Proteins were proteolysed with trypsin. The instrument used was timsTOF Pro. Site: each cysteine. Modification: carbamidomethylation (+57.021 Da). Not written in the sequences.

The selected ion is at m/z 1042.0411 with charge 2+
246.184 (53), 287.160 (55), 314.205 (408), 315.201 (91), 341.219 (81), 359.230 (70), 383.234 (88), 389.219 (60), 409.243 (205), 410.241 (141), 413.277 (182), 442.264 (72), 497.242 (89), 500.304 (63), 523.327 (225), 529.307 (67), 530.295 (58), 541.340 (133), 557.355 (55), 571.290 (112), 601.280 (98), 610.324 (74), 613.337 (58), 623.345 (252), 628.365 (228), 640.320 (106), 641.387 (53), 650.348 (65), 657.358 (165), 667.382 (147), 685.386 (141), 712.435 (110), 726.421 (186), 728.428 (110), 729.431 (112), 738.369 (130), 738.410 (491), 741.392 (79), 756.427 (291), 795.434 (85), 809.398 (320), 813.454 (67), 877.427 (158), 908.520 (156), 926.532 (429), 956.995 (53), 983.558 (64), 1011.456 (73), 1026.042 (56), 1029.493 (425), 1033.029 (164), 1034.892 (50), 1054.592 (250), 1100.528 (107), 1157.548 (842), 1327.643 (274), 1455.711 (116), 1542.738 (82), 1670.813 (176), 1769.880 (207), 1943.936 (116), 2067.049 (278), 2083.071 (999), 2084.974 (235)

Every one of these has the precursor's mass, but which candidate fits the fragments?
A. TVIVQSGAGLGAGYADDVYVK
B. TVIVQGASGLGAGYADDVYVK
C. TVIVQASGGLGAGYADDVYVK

Answer: A, TVIVQSGAGLGAGYADDVYVK.

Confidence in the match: 0.99
Fragment assignments:
mz,ion
246.184,y(2)
409.243,y(3)
623.345,y(5)
738.369,y(6)
809.398,y(7)
1029.493,y(9)
1100.528,y(10)
1157.548,y(11)
1327.643,y(13)
1455.711,y(15)
1542.738,y(16)
1670.813,y(17)
1769.880,y(18)
314.205,b(3)
413.277,b(4)
541.340,b(5)
628.365,b(6)
685.386,b(7)
756.427,b(8)
813.454,b(9)
926.532,b(10)
983.558,b(11)
1054.592,b(12)
523.327,b(5)-18
667.382,b(7)-18
738.410,b(8)-18
795.434,b(9)-18
908.520,b(10)-18
728.428,a(8)
1033.029,p-18^2+
2083.071,p
341.219,internal IVQ